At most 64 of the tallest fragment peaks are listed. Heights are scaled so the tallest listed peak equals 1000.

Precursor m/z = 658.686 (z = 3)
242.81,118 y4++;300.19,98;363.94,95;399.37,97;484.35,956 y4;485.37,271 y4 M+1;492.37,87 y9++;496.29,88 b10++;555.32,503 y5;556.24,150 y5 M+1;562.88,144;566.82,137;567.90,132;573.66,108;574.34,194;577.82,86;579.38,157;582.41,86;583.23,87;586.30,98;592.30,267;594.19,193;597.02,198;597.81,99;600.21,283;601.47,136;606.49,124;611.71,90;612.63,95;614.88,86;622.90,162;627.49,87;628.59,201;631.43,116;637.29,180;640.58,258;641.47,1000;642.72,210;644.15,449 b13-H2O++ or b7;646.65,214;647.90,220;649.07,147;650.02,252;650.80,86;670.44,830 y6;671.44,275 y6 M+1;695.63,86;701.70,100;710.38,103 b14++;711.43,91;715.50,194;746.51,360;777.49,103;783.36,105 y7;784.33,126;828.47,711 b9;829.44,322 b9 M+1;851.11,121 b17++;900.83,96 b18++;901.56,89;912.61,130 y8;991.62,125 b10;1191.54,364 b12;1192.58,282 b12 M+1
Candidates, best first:
#1 ASGDALEAIYAELDAPIVR, high, 99%
Theoretical neutral mass: 1973.0106 Da
Share of listed intensity explained: 45%
Bond coverage: 9 of 18
Order taken from the database: A1-I9, P16-I17

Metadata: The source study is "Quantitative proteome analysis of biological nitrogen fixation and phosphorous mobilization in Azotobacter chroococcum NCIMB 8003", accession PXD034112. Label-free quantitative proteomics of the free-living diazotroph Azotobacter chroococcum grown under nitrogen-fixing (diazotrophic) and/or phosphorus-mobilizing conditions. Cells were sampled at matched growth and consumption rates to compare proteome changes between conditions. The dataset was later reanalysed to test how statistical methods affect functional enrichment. Recorded for this sample: organism: Azotobacter chroococcum; strain: NCIMB 8003; material: cells. Peptides were produced with trypsin as the protease. Note that the data were acquired on Orbitrap Fusion with CID fragmentation. Fragments were measured at unit resolution, so match them within 0.5 m/z.